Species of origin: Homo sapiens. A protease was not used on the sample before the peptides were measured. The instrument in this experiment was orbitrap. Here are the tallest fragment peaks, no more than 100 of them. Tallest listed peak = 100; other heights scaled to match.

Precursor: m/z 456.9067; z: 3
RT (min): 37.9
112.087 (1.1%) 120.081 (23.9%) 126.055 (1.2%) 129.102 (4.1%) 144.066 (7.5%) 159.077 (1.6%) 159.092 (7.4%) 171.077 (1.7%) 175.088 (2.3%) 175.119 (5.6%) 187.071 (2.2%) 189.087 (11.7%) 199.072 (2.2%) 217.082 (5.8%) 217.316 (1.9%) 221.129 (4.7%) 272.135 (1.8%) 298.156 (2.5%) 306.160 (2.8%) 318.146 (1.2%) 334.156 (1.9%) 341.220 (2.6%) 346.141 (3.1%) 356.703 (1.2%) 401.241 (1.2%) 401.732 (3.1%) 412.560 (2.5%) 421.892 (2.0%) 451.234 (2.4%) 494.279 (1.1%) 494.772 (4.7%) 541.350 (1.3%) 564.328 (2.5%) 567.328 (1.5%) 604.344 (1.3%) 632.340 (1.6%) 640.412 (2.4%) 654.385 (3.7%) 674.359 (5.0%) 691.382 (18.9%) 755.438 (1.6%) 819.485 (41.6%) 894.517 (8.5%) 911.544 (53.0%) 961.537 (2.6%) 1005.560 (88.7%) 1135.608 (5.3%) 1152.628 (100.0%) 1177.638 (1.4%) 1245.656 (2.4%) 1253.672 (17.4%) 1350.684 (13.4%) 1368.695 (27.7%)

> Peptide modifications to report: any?
The answer is no.

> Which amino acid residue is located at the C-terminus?
Arginine, i.e. R.

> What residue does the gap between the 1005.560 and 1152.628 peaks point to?
Measured gap 147.068 versus residue mass 147.068: a match to phenylalanine (F).

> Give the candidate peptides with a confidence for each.
DTFWKGTTRTR
Reliability: very strong, 99%

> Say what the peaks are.
y9 1152.628, y8 1005.560, y7 819.485, precursor 1368.695, F immonium 120.081, y6 691.382, y10 1253.672, a2 189.087, W immonium 159.092, b2 217.082, y1 175.119, y9-17 1135.608, y6-17 674.359, y8-17^2+ 494.772, b3-18 346.141, y7-17^2+ 401.732, int(FW-28) 306.160, precursor-17^3+ 451.234, b2-18 199.072, int(FW) 334.156, int(GT) 159.077, y7-18^2+ 401.241, y8-18^2+ 494.279, R-17 immonium 112.087

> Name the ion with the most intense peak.
Identity of m/z 1152.628: y9 - the last 9 residues (FWKGTTRTR), charge 1+.